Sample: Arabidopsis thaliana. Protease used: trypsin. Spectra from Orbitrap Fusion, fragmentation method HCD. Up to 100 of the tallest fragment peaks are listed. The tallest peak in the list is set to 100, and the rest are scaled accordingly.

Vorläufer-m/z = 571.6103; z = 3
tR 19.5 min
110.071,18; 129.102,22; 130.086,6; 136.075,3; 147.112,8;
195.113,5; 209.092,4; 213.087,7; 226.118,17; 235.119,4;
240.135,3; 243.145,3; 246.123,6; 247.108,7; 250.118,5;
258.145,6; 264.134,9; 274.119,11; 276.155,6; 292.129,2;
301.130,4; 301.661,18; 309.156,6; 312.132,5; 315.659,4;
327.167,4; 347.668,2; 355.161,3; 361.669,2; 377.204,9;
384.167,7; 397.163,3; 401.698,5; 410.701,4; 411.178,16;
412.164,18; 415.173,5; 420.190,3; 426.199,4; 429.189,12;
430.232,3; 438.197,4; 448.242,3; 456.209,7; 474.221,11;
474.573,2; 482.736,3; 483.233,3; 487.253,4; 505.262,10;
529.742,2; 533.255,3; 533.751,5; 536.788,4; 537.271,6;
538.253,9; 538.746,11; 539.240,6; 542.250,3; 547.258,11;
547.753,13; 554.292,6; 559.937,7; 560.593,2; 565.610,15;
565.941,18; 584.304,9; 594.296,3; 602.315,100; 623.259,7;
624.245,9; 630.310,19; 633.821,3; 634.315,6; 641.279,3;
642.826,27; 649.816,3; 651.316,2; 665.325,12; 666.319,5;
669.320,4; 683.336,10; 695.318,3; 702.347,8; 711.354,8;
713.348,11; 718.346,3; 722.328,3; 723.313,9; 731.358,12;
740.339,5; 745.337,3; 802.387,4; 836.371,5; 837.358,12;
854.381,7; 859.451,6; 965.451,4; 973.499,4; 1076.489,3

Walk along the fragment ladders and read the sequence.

In neutral form, the 3+ precursor at m/z 571.6103 has a mass of 1711.809 Da.

The y series is read from the C-terminus and starts from water plus a proton (19.018):
y1 147.112: +128.094 = K
y2 276.155: +129.043 = E
y3 377.204: +101.049 = T
y4 448.242: +71.038 = A
y5 505.262: +57.020 = G
y6 602.315: +97.053 = P
y7 731.358: +129.043 = E
y8 859.451: +128.093 = K
y9 973.499: +114.048 = N
Step from the final y ion to the whole peptide (MH+): 739.32 = an open gap

With a proton (1.007) as the starting point, the b ladder from the N-terminus reads:
b2 292.129: +291.122 = perhaps Q + Y (order unknown)
b3 429.189: +137.060 = H
b 740.339: +311.150 = an open gap
b 854.381: +114.042 = N

Reading, N- to C-terminus: <gap 291.122>H<gap 311.150>NKEPGATEK (unresolved stretches are given as masses).

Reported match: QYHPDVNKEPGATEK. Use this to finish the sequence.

QY accounts for the 291.122 gap (calc. 291.122).
PDV accounts for the 311.150 gap (calc. 311.148).
Calculated mass 1711.817 Da; observed 1711.809 Da.

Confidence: secure, 99%
Identified fragments: imm(H) at 110.07; y1-H2O at 129.10; y1-NH3 at 130.09; imm(Y) at 136.08; y1 at 147.11; int. PD at 213.09; int. PGA at 226.12; int. HP at 235.12; int. NK at 243.15; y2-H2O at 258.15; a2 at 264.13; b2-H2O at 274.12; y2 at 276.16; b2 at 292.13; int. YH at 301.13; y6(2+) at 301.66; b5-H2O(2+) at 312.13; int. PGAT at 327.17; int. EPGA at 355.16; b6-H2O(2+) at 361.67; y3 at 377.20; b3-H2O at 411.18; b3-NH3 at 412.16; int. PDVN at 426.20; b3 at 429.19; y8(2+) at 430.23; y4 at 448.24; int. PGATE at 456.21; y13(3+) at 474.57; b8-H2O(2+) at 482.74; b8-NH3(2+) at 483.23; y9(2+) at 487.25; y5 at 505.26; y10(2+) at 536.79; b9-H2O(2+) at 547.26; b9-NH3(2+) at 547.75; int. PDVNK at 554.29; precursor-H2O(3+) at 565.61; precursor-NH3(3+) at 565.94; y6-H2O at 584.30; y11(2+) at 594.30; y6 at 602.32; b5-H2O at 623.26; b5-NH3 at 624.25; y12-H2O(2+) at 633.82; y12-NH3(2+) at 634.32; y12(2+) at 642.83; int. PDVNKE at 683.34; y13-H2O(2+) at 702.35; y13(2+) at 711.35; y7-H2O at 713.35; b6-H2O at 722.33; b6-NH3 at 723.31; y7 at 731.36; b6 at 740.34; b7-H2O at 836.37; b7-NH3 at 837.36; b7 at 854.38; y8 at 859.45; b8-NH3 at 965.45; y9 at 973.50